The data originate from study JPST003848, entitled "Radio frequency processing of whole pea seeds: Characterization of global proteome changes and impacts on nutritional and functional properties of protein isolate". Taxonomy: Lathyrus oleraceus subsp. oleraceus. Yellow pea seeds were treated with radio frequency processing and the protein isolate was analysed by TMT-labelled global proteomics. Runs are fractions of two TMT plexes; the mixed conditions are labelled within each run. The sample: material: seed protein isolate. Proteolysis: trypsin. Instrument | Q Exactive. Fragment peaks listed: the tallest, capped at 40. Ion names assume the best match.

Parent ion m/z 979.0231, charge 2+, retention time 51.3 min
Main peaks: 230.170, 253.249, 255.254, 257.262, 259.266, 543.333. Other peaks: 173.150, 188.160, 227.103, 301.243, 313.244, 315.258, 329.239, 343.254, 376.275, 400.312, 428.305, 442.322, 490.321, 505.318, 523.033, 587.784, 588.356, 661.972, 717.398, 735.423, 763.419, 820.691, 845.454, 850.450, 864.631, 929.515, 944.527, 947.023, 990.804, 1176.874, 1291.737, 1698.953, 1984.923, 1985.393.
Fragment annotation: 376.275 [y1 +K[TMT6plex]] | 505.318 [y2 +E] | 329.239 [b1 +[TMT6plex]-V] | 428.305 [b2 +V] | 543.333 [b3 +D] | 763.419 [b5 +GY] | 850.450 [b6 +S] | 588.356 [y3-CH4SO] | 717.398 [y4-CH4SO] | 845.454 [y5-CH4SO] | 944.527 [y6-CH4SO] | 301.243 [a1] | 400.312 [a2] | 735.423 [a5] | 947.023 [parent-CH4SO^2] | 230.170 [cleaved tag]
Best hit: [TMT6plex]-VVDGYSVVQEM[Oxidation]EK[TMT6plex] 0.99
Calculated mass: 1956.0280 Da
Error: +1.9 ppm
Share of listed intensity explained: 39%
Cleavages seen: 7 of 12
Neutral mass: 1956.032 Da